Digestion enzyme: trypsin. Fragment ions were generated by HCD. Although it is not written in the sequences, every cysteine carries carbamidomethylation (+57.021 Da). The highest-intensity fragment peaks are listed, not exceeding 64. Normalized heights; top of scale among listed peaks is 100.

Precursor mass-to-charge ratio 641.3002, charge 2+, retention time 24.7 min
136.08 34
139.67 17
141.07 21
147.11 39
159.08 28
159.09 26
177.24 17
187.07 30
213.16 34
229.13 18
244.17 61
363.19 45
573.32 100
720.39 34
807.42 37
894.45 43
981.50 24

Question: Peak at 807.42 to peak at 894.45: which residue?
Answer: Delta = 87.03; match: serine (S) (residue mass 87.03).

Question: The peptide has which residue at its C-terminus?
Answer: Lysine, i.e. K.

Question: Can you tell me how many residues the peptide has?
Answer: It has 12 residues.

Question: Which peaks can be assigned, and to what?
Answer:
* 147.11 = y1
* 159.08 = a2
* 187.07 = b2
* 363.19 = y3
* 573.32 = y5
* 720.39 = y6
* 807.42 = y7
* 894.45 = y8
* 981.50 = y9

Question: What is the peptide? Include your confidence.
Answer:
1. ADNSSSFPLSEK [0.99]

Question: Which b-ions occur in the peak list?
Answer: b2.